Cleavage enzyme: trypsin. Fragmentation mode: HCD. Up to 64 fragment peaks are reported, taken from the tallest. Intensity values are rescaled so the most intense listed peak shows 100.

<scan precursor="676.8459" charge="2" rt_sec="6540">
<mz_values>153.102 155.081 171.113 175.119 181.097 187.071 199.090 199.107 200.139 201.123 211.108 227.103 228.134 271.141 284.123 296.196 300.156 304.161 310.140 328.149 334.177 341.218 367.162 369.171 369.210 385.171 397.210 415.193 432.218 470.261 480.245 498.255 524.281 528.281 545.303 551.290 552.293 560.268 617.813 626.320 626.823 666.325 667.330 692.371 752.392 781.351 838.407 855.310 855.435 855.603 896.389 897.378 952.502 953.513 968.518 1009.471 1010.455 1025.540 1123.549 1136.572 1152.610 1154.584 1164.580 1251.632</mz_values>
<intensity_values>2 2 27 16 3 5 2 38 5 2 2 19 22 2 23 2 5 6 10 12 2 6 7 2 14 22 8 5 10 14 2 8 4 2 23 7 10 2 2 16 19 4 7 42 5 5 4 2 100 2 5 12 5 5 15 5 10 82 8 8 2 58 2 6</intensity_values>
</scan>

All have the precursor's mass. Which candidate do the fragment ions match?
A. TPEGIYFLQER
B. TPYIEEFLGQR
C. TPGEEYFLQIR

TPEGIYFLQER, candidate A.

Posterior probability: 0.99
Interpreted peaks:
- y1, 175.119
- y2, 304.161
- y3, 432.218
- y4, 545.303
- y5, 692.371
- y6, 855.435
- y7, 968.518
- y8, 1025.540
- y9, 1154.584
- y10, 1251.632
- y10++, 626.320
- b2, 199.107
- b3, 328.149
- b4, 385.171
- b5, 498.255
- y3-NH3, 415.193
- y4-NH3, 528.281
- y6-NH3, 838.407
- y9-H2O, 1136.572
- y10-NH3++, 617.813
- b2-H2O, 181.097
- b3-H2O, 310.140
- b4-H2O, 367.162
- b5-H2O, 480.245
- a2, 171.113
- a3, 300.156
- a5, 470.261
- EG internal, 187.071
- PE internal, 227.103
- PEG internal, 284.123
- GIY internal, 334.177
- PEGI internal, 397.210
- PEGIY internal, 560.268
- y10++ M+1, 626.823
Probably mixed in: QAAQSILDYVSR (2+), giving b3 271.141, y4 524.281, y6 752.392, y8 952.502